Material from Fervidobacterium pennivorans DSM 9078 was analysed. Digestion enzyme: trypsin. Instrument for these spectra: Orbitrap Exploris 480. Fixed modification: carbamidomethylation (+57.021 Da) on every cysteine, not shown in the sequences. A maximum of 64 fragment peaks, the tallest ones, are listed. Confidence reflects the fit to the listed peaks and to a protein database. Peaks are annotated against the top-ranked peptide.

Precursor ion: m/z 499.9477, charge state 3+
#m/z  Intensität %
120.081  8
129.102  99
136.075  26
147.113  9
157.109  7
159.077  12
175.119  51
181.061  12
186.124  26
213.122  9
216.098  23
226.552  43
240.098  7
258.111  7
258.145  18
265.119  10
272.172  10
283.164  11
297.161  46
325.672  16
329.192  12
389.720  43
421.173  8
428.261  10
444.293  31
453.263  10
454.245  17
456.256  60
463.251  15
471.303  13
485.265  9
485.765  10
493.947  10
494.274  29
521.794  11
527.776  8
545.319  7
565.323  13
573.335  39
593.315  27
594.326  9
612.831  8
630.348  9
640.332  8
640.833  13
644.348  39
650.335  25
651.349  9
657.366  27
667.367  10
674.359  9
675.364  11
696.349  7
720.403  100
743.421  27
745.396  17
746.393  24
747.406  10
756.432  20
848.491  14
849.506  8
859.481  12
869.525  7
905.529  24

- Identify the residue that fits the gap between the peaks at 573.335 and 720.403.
  The match is phenylalanine (F): gap 147.068, residue mass 147.068.

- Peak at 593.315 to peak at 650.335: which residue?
  The peaks are 57.020 apart, matching glycine (G) with residue mass 57.021.

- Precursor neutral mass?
  The m/z less the proton mass (1.00728), all multiplied by 3, is 1496.821 Da.

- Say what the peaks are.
  175.119 y1 +R | 444.293 y4 +GLV | 573.335 y5 +E | 720.403 y6 +F | 848.491 y7 +K | 453.263 y8(2+) +G | 521.794 y9(2+) +H | 456.256 b4 | 593.315 b5 +H | 297.161 b5(2+) | 650.335 b6 +G | 325.672 b6(2+) | 389.720 b7(2+) +K | 463.251 b8(2+) +F | 527.776 b9(2+) +E | 612.831 b11(2+) +GL | 157.109 y1-18 | 454.245 b8-18(2+) | 428.261 a4 | 565.323 a5 | 493.947 prec-18(3+) | 494.274 prec-17(3+) | 186.124 internal GK | 120.081 immonium F

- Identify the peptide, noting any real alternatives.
  RAVEHGKFEGLVR
Assignment confidence: 99%